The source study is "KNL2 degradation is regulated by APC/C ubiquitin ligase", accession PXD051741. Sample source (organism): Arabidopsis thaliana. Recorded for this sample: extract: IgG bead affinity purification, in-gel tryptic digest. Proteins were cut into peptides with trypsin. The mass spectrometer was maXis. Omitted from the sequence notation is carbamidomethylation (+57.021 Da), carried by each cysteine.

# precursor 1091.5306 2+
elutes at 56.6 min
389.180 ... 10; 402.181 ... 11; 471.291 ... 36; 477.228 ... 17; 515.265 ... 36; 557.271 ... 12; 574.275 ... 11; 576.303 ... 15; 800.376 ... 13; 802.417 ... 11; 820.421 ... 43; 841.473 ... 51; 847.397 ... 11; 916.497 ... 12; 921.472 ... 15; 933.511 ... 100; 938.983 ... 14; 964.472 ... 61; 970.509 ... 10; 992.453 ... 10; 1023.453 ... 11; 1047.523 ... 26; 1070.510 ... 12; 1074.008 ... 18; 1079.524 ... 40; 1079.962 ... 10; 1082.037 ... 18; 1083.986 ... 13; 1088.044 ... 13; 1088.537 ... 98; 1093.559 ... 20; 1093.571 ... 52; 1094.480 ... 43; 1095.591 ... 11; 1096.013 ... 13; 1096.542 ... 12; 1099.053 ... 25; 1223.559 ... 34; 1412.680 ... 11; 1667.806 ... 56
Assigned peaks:
m/z 1667.806: y(14)
m/z 820.421: y(6)
m/z 471.291: y(4)
m/z 515.265: b(4)
m/z 1412.680: y(11)
m/z 402.181: b(3)
m/z 970.509: b(9)
Candidates:
1. ICQLPSASIYDNYWPVQK, probability 90%
Chemical formula: C100H148N24O29S
Calculated monoisotopic mass: 2181.0565 Da
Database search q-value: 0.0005